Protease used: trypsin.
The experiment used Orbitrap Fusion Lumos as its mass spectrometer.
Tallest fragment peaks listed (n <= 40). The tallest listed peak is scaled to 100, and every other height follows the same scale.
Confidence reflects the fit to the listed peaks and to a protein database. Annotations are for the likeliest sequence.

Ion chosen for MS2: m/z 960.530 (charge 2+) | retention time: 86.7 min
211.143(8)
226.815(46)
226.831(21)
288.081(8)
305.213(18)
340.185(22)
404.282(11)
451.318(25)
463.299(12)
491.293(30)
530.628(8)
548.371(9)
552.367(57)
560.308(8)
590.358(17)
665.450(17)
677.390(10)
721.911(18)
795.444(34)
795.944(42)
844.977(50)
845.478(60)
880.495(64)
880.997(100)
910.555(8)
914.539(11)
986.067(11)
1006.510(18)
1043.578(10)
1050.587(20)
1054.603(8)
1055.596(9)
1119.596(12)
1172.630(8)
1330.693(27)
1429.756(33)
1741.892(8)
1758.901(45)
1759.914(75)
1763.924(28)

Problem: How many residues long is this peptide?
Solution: Residues: 14.

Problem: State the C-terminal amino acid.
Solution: Arginine (R).

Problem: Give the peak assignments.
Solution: 560.308: y5; 914.539: y8 +ILQ; 1043.578: y9 +E; 1172.630: y10 +E; 1330.693: y12 +SA; 1429.756: y13 +V; 491.293: b1 +(tmtpro)-W; 590.358: b2 +V; 677.390: b3 +S; 1006.510: b6 +AEE; 1119.596: b7 +I; 463.299: a1; 305.213: tag ion

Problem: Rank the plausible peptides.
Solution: (tmtpro)-WVSAEEILQASNLR
Certainty: firm
Could also be: nothing close

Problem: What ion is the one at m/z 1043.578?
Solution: It is y9 at m/z 1043.578: the last 9 residues (EILQASNLR), charge 1+.

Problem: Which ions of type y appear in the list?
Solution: y5, y8, y9, y10, y12 and y13.

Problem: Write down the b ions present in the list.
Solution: b1, b2, b3, b6 and b7.

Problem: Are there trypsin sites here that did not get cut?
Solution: Missed cleavages: none.